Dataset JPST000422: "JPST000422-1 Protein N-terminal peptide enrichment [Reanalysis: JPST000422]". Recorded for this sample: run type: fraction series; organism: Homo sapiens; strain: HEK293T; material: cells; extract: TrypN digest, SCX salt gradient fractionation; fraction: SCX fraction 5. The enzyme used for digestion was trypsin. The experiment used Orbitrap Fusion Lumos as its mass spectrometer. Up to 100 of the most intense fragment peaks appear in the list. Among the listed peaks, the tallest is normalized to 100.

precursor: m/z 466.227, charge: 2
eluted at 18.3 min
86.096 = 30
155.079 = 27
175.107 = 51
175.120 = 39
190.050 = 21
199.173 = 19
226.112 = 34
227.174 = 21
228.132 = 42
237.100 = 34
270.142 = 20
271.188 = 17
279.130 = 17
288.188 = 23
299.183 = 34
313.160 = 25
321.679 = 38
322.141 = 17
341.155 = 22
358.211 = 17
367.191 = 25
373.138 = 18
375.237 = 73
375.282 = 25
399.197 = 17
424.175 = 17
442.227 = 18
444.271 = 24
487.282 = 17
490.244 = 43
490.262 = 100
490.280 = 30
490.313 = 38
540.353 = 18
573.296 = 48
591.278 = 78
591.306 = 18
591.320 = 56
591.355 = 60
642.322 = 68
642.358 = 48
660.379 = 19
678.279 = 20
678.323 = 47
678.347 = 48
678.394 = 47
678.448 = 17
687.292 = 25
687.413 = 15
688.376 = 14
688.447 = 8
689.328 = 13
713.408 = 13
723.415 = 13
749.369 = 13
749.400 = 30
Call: (pyro)-QAASTDSLR - very high
Calculated monoisotopic mass: 930.4407 Da
Explained intensity: 28%
Bond coverage: 6 of 8
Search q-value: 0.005
Measured neutral mass: 930.439 Da
Matched peaks: immonium L/I 86.096; a(2)+ 155.079; y(1)+ 175.120; a(3)+ 226.112; b(4)+ 341.155; y(3)-NH3+ 358.211; y(3)+ 375.237; b(5)-H2O+ 424.175; y(4)+ 490.262; y(5)-H2O+ 573.296; y(5)+ 591.306; y(6)+ 678.347; y(7)+ 749.369